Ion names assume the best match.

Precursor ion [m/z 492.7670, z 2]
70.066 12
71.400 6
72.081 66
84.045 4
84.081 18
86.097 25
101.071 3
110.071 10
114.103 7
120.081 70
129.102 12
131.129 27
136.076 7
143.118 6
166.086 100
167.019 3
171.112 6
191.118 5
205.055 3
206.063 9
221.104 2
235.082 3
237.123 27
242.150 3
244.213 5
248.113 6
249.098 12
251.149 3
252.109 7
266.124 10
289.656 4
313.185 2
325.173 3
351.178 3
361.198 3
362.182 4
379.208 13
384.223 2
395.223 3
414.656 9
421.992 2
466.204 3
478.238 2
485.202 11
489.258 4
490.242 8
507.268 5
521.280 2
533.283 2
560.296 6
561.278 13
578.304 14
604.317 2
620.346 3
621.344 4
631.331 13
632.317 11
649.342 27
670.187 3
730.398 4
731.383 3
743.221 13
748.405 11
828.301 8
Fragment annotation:
166.086	y1 +F
237.123	y2 +A
266.124	b2 +QH
379.208	b3 +L
507.268	b4 +Q
578.304	b5 +A
289.656	b5++
649.342	b6 +A
325.173	b6++
748.405	b7 +V
248.113	b2-H2O
249.098	b2-NH3
361.198	b3-H2O
362.182	b3-NH3
489.258	b4-H2O
490.242	b4-NH3
560.296	b5-H2O
561.278	b5-NH3
631.331	b6-H2O
632.317	b6-NH3
730.398	b7-H2O
731.383	b7-NH3
101.071	a1
621.344	a6
143.118	internal AV-CO
171.112	internal AV
242.150	internal LQ
251.149	internal HL
313.185	internal LQA
384.223	internal LQAA
72.081	imm V
84.045	imm Q-NH3
86.097	imm L/I
110.071	imm H
120.081	imm F
Interpretation: QHLQAAVAF 0.99
Calculated mass: 983.5189 Da; Cleavages seen: 7 of 8; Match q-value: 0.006; Source protein: U3 small nucleolar ribonucleoprotein protein IMP3 (IMP3, Q9NV31); Residues: 122-130; Organism: Homo sapiens

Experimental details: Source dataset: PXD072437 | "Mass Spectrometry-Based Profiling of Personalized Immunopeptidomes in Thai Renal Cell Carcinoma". The analysed material came from Homo sapiens. Peptides analyzed as is, no protease digest. The spectra were recorded on Q Exactive HF.